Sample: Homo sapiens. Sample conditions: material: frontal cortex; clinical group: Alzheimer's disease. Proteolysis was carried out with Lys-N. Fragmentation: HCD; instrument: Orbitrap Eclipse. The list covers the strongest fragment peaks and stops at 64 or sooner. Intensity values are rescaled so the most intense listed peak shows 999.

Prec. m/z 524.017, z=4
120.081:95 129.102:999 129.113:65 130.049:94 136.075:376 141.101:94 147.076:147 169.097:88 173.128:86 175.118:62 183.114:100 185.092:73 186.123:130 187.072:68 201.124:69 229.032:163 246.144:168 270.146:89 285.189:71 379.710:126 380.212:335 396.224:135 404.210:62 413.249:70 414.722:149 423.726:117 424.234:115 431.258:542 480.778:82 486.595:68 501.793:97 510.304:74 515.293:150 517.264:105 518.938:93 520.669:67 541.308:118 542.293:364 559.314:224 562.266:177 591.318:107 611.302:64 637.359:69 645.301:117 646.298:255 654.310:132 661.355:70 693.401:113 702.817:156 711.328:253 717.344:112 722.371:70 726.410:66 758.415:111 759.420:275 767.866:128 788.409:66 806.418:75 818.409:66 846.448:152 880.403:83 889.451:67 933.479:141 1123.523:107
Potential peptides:
  KTATDEAYKDPSNLQGKVQ (secure)
Mods: none; Calculated mass: 2092.0437 Da; Cleavages seen: 11 of 18; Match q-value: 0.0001; From protein: Spectrin alpha chain, non-erythrocytic 1 (SPTAN1, Q13813); Residues: 594-612; Organism: Homo sapiens; Order not shown by the fragments: K1-D5, K9-D10, P11-S12, G16-K17
Peak identities:
y1: 147.076
y2: 246.144
y4: 431.258
y5: 559.314
b5: 517.264
b6: 646.298
b7: 717.344
b8: 880.403
b10: 1123.523
b10++: 562.266
b12++: 654.310
b13++: 711.328
b14++: 767.866
y1-NH3: 130.049
y4-H2O: 413.249
y5-NH3: 542.293
b12-H2O++: 645.301
b13-NH3++: 702.817
int(GKV): 285.189
immonium Y: 136.075